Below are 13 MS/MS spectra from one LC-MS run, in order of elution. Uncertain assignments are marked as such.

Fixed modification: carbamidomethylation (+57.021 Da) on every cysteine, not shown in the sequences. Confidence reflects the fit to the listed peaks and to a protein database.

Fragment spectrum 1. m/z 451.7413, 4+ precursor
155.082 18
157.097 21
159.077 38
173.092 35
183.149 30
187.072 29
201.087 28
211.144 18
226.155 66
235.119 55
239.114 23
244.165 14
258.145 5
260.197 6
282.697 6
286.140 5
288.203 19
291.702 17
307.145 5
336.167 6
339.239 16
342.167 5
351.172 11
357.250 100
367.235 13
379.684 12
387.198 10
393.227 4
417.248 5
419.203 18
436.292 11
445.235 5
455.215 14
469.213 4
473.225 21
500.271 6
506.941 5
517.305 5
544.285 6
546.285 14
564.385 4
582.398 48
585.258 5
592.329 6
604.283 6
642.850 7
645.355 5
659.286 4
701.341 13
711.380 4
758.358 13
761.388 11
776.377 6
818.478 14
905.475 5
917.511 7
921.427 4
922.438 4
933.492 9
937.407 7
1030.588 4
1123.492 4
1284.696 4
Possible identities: unknown

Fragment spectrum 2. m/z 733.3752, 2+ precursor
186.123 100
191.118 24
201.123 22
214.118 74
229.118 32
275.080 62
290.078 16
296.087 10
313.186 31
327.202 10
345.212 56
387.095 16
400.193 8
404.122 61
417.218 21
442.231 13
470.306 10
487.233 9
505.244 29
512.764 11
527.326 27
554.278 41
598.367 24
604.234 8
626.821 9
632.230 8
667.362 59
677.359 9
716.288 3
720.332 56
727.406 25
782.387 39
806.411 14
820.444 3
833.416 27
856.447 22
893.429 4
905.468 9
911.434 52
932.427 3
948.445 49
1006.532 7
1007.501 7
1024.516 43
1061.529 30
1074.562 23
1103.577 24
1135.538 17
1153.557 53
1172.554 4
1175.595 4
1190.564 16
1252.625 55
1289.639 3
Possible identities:
  NVVELEDIHQNR (confidence 99%)
Mods: none
Elemental formula: C61H100N20O22
Theoretical neutral mass: 1464.7321 Da
Error: +2.6 ppm
Explained intensity: 49%
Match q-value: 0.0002
Fragment matches: a2 186.12; VE-CO internal 201.12; b2 214.12; VE internal 229.12; b3 313.19; y3-NH3 400.19; y3 417.22; b4 442.23; y8++ 512.76; y4 554.28; y10++ 626.82; y5 667.36; y6 782.39; y7-H2O 893.43; y7 911.43; y8 1024.52; y9-H2O 1135.54; y9 1153.56; y10 1252.63

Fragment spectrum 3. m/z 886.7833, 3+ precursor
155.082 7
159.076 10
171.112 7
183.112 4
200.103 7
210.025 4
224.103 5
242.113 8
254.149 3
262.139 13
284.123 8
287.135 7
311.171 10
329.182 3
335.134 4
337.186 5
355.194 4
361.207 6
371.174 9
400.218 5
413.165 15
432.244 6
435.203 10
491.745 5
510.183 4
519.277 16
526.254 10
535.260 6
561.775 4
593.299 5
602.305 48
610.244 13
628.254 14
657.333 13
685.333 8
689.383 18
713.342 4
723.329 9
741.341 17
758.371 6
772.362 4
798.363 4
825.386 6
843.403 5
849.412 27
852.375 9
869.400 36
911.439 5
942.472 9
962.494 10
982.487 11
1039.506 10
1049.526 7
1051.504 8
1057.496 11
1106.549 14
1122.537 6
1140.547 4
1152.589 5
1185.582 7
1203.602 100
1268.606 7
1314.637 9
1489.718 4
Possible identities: none found

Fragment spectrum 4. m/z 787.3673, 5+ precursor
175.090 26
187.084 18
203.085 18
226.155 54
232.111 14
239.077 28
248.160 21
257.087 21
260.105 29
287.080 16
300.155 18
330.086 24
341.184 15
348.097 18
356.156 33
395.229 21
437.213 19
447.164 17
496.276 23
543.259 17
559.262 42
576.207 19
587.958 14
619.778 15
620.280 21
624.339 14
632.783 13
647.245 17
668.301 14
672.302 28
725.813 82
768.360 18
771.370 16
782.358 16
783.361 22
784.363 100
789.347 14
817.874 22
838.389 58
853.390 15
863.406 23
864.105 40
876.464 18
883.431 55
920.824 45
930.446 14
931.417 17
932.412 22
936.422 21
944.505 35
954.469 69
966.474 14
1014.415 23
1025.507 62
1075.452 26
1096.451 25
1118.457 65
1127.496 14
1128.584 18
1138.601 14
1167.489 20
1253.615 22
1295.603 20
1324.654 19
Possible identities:
  [+43.0058]-GSCVEAMKPDPKPDGLSEH[+15.9949]YDVHADIAAVCQTFTK (confidence 15%)
  [+43.0058]-GSCVEAMKPDPKPDGLSEHYDVH[+15.9949]ADIAAVCQTFTK (confidence 15%)
These differ only in where the modification sits.
Fragment matches under the best match: y2 248.16; VEA internal 300.16; b3-H2O 330.09; KPD internal 341.18; b3 348.10; y3 395.23; HADI internal 437.21; b4 447.16; y4 496.28; b5 576.21; y5 624.34; b6 647.25; b12++ 672.30; y6 784.36; b16++ 863.41; y7 883.43; b25+++ 932.41; y8 954.47; y9 1025.51; b10 1118.46; y10 1138.60; y11 1253.62; y23++ 1295.60; y12 1324.65

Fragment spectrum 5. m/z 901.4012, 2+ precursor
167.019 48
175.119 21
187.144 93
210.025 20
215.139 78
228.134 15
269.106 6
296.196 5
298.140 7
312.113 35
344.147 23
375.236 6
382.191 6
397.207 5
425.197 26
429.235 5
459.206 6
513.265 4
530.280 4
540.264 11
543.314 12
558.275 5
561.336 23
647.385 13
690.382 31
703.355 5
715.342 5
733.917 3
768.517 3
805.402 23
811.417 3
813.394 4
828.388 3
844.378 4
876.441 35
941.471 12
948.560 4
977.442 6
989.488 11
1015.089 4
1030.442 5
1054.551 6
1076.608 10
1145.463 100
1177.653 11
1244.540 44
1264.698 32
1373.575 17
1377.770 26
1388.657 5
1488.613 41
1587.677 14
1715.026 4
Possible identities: not identified

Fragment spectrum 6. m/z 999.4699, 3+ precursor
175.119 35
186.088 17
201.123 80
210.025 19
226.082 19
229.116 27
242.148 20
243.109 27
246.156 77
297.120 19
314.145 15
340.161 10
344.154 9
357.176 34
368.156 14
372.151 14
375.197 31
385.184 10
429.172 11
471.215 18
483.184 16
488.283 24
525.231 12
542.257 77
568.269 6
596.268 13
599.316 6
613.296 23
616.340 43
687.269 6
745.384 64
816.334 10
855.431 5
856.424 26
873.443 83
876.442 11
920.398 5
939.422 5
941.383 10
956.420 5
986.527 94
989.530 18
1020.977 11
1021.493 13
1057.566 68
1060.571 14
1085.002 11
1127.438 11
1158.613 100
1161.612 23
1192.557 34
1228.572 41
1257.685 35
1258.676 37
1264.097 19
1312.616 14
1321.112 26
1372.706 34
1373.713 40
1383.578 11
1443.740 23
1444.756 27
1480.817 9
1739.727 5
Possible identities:
  DIQNAASQQFNENAADVTALQEQLEAR with a sodium ion in place of a proton (+21.982 Da) (unlocalised) (confidence 90%)
Protein's organism: Salmo salar
Fragment matches: y1 175.12; NA internal 186.09; a2 201.12; b2 229.12; IQ internal 242.15; QN internal 243.11; y2 246.16; QNA internal 314.15; SQQ internal 344.15; b3 357.18; NAAD internal 372.15; y3 375.20; QNAA internal 385.18; b4 471.22; y4 488.28; b5-NH3 525.23; b5 542.26; b6-NH3 596.27; y5-NH3 599.32; b6 613.30; y5 616.34; y6 745.38; y7-H2O 855.43; y7-NH3 856.42; y7 873.44; b9-NH3 939.42; y8 986.53; y18++ 1020.98; y9 1057.57; y19++ 1085.00; y10 1158.61; y21++ 1192.56; y11 1257.69; y12 1372.71; y12 isotope 1373.71; y13 1443.74; y13 isotope 1444.76; b16 1739.73

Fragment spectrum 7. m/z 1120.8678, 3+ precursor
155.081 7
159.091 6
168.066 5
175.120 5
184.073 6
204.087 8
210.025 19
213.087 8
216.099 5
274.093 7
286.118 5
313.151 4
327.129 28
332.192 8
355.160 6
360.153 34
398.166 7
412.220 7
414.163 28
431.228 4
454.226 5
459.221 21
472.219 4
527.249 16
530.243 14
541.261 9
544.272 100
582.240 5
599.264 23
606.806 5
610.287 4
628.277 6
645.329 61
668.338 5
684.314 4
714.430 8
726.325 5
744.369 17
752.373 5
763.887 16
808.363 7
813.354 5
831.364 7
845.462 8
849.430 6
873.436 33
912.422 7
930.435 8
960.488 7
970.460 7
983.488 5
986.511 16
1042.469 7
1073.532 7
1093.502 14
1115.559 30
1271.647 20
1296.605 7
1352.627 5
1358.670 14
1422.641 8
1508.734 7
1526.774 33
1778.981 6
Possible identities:
  PGMPFDVSVYITNPDNSPASGVEIEVTPDNAK (confidence 99%)
Mods: none
Elemental formula: C147H226N36O52S
Theoretical neutral mass: 3359.5868 Da
Error: -1.5 ppm
Explained intensity: 72%
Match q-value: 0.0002
Fragment matches: b2 155.08; PD internal 213.09; TN internal 216.10; b3 286.12; TNP internal 313.15; NPD internal 327.13; y3 332.19; PFD internal 360.15; PDNA internal 398.17; PASGV internal 412.22; PDNS internal 414.16; PFDV internal 459.22; y5-NH3 527.25; b5 530.24; PASGVE internal 541.26; y5 544.27; y6 645.33; b7-H2O 726.33; y15++ 763.89; b8-H2O 813.35; b8 831.36; y8 873.44; b9-H2O 912.42; b9 930.44; y19++ 970.46; y9 986.51; b10 1093.50; y10 1115.56; y12 1271.65; y13 1358.67; y15-H2O 1508.73; y15 1526.77

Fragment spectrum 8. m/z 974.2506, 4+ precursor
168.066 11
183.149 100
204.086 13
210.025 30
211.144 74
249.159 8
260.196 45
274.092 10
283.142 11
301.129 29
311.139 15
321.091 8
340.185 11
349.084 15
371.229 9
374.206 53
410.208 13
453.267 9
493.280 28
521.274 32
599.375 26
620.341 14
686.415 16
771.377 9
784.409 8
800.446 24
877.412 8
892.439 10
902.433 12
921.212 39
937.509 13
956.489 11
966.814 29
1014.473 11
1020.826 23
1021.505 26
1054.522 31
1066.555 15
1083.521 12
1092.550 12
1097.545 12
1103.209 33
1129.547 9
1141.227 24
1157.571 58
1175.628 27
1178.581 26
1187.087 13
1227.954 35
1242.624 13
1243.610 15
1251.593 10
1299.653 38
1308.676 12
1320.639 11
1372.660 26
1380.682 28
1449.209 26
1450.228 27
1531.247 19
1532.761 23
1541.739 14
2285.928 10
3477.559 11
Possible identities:
  VLPIYFVYHYLETTSRWNIMGLEEHNSPLELK with an M+2 precursor (confidence 85%)
Mods: none
Elemental formula: C182H271N43O50S
Theoretical neutral mass: 3890.9706 Da
Explained intensity: 20%
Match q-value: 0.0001
Protein's organism: Salmo salar
Fragment matches: y2 260.20; y3-H2O 371.23; y5 599.38; y6 686.42; y7 800.45; y8 937.51; y25+++ 1020.83; y9 1066.56; y10-NH3 1178.58; y21++ 1242.62; y11 1308.68; y23++ 1380.68; y24++ 1449.21

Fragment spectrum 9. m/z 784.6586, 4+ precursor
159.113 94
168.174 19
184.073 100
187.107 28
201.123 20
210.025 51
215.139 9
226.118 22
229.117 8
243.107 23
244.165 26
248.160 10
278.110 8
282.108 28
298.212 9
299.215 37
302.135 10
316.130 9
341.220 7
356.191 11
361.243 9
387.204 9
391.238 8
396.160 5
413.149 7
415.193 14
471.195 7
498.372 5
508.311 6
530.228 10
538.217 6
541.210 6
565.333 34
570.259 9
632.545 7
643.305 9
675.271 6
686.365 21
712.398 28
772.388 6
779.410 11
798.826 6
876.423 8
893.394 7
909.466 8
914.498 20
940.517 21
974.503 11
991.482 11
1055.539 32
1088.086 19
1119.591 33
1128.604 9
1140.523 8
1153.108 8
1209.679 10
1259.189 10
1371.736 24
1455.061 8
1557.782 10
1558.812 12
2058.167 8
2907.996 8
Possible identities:
  SVDPSMVLMLLNYLYFKGTWQQKFPK with an M+2 precursor (confidence 80%)
  SVDPSMVLMLLN[+0.9840]YLYFKGTWQQKFPK with an M+1 precursor (confidence 10%)
A deamidated peptide is hard to tell from a heavier isotope of the unmodified one.
Protein's organism: Salmo salar
Fragment matches under the best match: a2 159.11; b2 187.11; y2 244.17; b3 302.14; PSM internal 316.13; LLN internal 341.22; y3 391.24; y12++ 779.41; y15++ 974.50; b10-H2O 1055.54; y9 1119.59; y18++ 1153.11; y19++ 1209.68; y20++ 1259.19; b14-H2O 1558.81

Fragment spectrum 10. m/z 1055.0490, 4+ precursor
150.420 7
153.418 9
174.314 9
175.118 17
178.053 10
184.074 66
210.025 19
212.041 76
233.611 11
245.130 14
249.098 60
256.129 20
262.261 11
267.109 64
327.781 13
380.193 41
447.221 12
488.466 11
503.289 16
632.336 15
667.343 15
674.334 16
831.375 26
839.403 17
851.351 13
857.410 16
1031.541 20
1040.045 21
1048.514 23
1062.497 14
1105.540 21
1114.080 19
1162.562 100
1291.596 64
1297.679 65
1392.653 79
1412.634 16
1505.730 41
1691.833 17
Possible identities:
  EHITQTFPNINDLVKQSIFISVSVLTEGGGEMVEAEKR with an M+1 precursor (confidence 85%)
Mods: none
Elemental formula: C185H299N49O61S
Theoretical neutral mass: 4215.1522 Da
Explained intensity: 66%
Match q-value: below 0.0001
Fragment matches: y1 175.12; FP internal 245.13; b2-H2O 249.10; b2 267.11; b3 380.19; y4 503.29; y5 632.34; PNINDL internal 667.34; b7-H2O 839.40; b7 857.41; b18-NH3++ 1031.54; b18++ 1040.05; y9 1048.51; y10 1105.54; y11 1162.56; y12 1291.60; y24++ 1297.68; y13 1392.65; y14 1505.73; y16 1691.83

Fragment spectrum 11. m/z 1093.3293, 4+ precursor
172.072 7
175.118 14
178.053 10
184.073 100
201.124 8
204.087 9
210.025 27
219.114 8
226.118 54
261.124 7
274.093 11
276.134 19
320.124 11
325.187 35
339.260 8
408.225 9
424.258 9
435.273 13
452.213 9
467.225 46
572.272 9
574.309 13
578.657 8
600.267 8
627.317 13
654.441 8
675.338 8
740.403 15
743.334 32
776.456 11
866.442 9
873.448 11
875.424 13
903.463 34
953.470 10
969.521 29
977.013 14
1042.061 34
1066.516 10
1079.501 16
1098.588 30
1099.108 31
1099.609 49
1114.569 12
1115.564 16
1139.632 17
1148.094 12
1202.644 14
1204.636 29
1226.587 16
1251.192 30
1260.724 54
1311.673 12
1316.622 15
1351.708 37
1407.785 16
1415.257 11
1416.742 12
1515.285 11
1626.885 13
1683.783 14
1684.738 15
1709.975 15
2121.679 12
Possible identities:
  QGANLFELIEPQVVSQDGFVIIQTDFAFPHHLLVEFLR with an M+3 precursor (confidence 90%)
Mods: none
Elemental formula: C205H308N50O56
Theoretical neutral mass: 4366.2790 Da
Explained intensity: 35%
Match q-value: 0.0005
Protein's organism: Salmo salar
Fragment matches: y1 175.12; DGF internal 320.12; PQV internal 325.19; PQVV internal 424.26; y3 435.27; b5-NH3 467.23; b7-NH3 743.33; y6 776.46; b8 873.45; b9-NH3 969.52; y16-NH3++ 977.01; y17++ 1042.06; y18++ 1098.59; b10 1115.56; y19-NH3++ 1139.63; y10 1260.72; b35+++ 1311.67; y11 1407.79; y24++ 1415.26; y28++ 1626.89

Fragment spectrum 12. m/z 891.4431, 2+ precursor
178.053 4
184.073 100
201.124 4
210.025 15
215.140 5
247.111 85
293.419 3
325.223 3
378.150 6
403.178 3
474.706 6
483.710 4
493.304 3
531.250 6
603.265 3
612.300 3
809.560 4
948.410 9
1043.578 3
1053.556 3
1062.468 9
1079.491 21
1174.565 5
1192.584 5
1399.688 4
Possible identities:
  FPFNNQMSLLIVMPM (confidence 90%)
Mods: none
Elemental formula: C82H128N18O20S3
Theoretical neutral mass: 1780.8714 Da
Error: +0.1 ppm
Explained intensity: 47%
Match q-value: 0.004
Protein's organism: Salmo salar
Fragment matches: SL internal 201.12; y2 247.11; y3 378.15; b5-NH3 603.27; b8-H2O 948.41; b9-NH3 1062.47; b9 1079.49; b10-H2O 1174.57; b10 1192.58

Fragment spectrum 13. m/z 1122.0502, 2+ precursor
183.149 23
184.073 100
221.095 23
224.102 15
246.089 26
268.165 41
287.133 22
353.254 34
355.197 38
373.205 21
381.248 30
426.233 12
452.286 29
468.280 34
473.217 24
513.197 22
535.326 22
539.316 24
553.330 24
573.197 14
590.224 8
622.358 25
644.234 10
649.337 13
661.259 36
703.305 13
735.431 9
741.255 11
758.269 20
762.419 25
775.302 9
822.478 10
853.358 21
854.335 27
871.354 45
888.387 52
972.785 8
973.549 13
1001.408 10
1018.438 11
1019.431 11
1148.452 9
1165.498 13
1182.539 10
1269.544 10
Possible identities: not identified

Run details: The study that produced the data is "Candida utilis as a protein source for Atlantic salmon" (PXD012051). Source organism: Salmo salar. Recorded for this sample: material: blood plasma. Cleavage enzyme: trypsin. The instrument used was Q Exactive.